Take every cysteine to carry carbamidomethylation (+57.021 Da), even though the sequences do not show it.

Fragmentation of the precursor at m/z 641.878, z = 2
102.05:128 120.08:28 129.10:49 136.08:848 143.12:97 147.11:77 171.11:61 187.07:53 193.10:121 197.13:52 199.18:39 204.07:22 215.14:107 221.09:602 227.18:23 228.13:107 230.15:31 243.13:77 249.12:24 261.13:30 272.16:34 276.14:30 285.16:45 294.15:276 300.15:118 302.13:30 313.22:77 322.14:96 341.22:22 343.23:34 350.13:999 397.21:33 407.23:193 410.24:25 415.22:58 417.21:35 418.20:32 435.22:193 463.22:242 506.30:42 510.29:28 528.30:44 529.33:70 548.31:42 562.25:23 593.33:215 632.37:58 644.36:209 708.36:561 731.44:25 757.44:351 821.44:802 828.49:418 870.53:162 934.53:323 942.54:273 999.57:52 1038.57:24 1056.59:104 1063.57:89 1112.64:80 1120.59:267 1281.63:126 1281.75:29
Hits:
1) AVGINPVSLASVR: 90%
PTMs: none | Molecular formula: C56H99N17O17 | Share of listed intensity explained: 13% | Measured neutral mass: 1281.741 Da | Order not shown by the fragments: A1-V2, S8-R13
What each peak is: 632.37 [y6+] | 731.44 [y7+] | 828.49 [y8+] | 942.54 [y9+] | 1112.64 [y11+] | 171.11 [b2+] | 228.13 [b3+] | 341.22 [b4+] | 548.31 [y11-NH3++] | 143.12 [a2+] | 313.22 [a4+]

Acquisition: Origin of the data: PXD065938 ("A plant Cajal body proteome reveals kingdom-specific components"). The analysed material came from Nicotiana benthamiana. The sample: material: leaf nuclear fractions and isolated Cajal bodies; extract: fluorescence-activated sorted nuclei and particles, crosslink reversed; method: label-free, Orbitrap Exploris 480, top20 HCD; pooled peak list. Cleavage enzyme: trypsin. Charge deconvolution was applied to those fragments whose charge was readable.